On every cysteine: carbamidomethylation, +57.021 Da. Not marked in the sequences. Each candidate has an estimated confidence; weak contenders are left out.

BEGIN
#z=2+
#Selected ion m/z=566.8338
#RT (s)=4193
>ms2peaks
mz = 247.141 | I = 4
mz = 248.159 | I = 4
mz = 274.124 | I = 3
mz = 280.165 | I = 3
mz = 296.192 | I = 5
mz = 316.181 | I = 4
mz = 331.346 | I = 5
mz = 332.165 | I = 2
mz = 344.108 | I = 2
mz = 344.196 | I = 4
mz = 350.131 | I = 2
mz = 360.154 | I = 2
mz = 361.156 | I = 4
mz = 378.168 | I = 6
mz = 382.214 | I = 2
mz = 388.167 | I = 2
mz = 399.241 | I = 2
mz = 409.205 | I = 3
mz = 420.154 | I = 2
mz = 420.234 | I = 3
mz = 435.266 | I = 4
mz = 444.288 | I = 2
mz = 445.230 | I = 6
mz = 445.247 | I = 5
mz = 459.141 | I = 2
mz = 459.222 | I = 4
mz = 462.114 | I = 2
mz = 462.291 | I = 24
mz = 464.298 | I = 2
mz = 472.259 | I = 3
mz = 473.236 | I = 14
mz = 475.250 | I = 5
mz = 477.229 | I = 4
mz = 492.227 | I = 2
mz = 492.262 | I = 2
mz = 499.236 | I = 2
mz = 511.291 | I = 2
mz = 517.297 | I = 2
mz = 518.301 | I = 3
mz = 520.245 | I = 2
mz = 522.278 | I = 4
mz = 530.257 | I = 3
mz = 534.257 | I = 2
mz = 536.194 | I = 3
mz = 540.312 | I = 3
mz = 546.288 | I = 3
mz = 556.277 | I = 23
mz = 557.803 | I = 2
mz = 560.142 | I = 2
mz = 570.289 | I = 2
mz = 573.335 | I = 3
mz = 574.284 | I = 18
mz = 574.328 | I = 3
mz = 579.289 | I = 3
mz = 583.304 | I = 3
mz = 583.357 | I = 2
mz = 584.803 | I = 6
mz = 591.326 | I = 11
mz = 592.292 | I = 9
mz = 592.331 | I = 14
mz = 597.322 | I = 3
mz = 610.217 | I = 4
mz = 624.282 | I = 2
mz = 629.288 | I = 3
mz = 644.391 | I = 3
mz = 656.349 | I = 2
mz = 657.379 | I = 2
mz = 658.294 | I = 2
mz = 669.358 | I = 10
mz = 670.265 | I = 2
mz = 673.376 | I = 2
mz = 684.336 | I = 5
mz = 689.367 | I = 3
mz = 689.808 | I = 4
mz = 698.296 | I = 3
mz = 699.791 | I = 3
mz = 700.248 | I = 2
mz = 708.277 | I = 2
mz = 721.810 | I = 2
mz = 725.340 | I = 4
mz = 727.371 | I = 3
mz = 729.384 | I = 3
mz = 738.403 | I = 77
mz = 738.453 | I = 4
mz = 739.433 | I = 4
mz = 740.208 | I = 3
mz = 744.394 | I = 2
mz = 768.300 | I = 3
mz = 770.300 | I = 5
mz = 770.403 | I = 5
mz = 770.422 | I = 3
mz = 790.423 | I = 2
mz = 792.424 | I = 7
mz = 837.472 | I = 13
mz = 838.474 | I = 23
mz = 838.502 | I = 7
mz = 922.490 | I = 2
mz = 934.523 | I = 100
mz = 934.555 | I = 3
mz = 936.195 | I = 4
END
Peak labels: [(248.159, "y2 +TK"), (462.291, "y4 +TI"), (591.326, "y5 +E"), (738.403, "y6 +F"), (837.472, "y7 +V"), (934.523, "y8 +P"), (517.297, "y9²⁺ +V"), (296.192, "b3 +VVP"), (444.288, "y4-H2O"), (573.335, "y5-H2O"), (344.196, "int PVF"), (360.154, "int FET-H2O"), (378.168, "int FET"), (445.230, "int ETIT"), (473.236, "int PVFE"), (477.229, "int VFET"), (574.284, "int PVFET")]
Possible sequences:
- VVPVFETITK [99%]
Elemental formula: C54H89N11O15
Calculated monoisotopic mass: 1131.6540 Da
Cleavages seen: 7 of 9
Species: Schizosaccharomyces pombe

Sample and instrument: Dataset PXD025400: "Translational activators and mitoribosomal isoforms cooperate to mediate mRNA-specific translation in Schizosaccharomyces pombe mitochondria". This sample is of Schizosaccharomyces pombe 927 origin. Recorded for this sample: material: mitochondria; extract: anti-cMyc immunoprecipitate. Protease used: trypsin. Acquisition instrument: timsTOF Pro.